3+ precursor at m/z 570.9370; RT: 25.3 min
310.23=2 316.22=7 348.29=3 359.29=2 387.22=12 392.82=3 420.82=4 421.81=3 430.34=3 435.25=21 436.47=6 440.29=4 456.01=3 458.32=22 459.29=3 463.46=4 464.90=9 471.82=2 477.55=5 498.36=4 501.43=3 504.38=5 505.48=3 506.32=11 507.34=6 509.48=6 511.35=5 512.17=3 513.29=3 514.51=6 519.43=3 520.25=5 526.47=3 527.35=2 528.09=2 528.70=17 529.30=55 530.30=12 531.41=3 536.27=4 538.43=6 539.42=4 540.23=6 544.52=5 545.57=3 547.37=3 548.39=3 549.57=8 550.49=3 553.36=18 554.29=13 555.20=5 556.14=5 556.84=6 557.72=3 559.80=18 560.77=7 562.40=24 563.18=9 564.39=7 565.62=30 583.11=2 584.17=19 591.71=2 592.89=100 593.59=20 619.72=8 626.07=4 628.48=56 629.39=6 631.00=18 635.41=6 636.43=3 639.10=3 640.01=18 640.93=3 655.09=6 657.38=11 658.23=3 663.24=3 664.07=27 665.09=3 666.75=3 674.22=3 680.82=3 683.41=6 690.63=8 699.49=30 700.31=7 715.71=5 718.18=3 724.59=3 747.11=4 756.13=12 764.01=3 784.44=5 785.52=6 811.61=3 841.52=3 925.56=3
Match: SDIAAAQQSGM[Oxidation]SLSNSK [confident]
Intensity explained: 16%
Backbone bonds with an ion: 9 of 16
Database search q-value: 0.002
Protein: Septin 8 (Septin8, B1AQZ0)
Residues: 431-447
Interpreted peaks:
316.22  b3+
348.29  y3+
387.22  b4+
435.25  y4+
458.32  b5+
459.29  b5+ isotope
529.30  b6+
548.39  y5+
635.41  y6+
636.43  y6+ isotope
657.38  b7+
658.23  b7+ isotope

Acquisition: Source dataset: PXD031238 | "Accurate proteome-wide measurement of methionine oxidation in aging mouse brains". Origin (species): Mus musculus. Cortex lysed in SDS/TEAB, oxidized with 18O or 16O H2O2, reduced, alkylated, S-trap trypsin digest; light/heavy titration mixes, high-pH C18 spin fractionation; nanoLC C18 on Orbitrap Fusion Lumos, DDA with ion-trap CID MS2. The sample: strain: C57BL/6; material: brain cortex. Cleaved with trypsin. Instrument: Orbitrap Fusion Lumos, CID. Fragment masses are of low resolution, good to about 0.5 m/z.